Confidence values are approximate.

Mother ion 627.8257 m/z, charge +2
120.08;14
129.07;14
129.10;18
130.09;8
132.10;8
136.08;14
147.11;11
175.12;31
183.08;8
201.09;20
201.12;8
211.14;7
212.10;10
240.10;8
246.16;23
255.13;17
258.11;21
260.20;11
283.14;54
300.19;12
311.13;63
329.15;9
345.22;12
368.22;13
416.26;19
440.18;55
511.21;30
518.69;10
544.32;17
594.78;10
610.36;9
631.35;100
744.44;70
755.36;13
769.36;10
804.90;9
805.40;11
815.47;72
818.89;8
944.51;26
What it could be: {"(-17.03)-QAGAEALSQAVAR": 0.99}
Modified residues: cyclisation to pyroglutamate on the N-terminus
Theoretical neutral mass: 1253.6364 Da
Error: +0.3 ppm
Share of listed intensity explained: 76%
Bonds covered: 11 of 12
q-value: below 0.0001
Species: Homo sapiens
Observed mass: 1253.637 Da
Identified fragments:
120.08;14 <n/a>
129.07;14 <internal AG>
129.10;18 <n/a>
130.09;8 <n/a>
132.10;8 <n/a>
136.08;14 <n/a>
147.11;11 <n/a>
175.12;31 <y1>
183.08;8 <b2>
201.09;20 <internal AE>
201.12;8 <internal LS>
211.14;7 <n/a>
212.10;10 <a3>
240.10;8 <b3>
246.16;23 <y2>
255.13;17 <n/a>
258.11;21 <internal GAE>
260.20;11 <n/a>
283.14;54 <a4>
300.19;12 <n/a>
311.13;63 <b4>
329.15;9 <internal AGAE>
345.22;12 <y3>
368.22;13 <n/a>
416.26;19 <y4>
440.18;55 <b5>
511.21;30 <b6>
518.69;10 <n/a>
544.32;17 <y5>
594.78;10 <n/a>
610.36;9 <n/a>
631.35;100 <y6>
744.44;70 <y7>
755.36;13 <n/a>
769.36;10 <n/a>
804.90;9 <n/a>
805.40;11 <n/a>
815.47;72 <y8>
818.89;8 <n/a>
944.51;26 <y9>

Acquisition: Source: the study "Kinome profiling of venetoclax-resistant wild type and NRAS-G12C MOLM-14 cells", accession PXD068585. Species: Homo sapiens. Conditions of this sample: strain: MOLM-14; material: cells; genotype: NRAS G12C; extract: multiplexed kinase inhibitor bead enrichment. Digestion: trypsin. MS2 spectra: HCD, acquired on Q Exactive HF.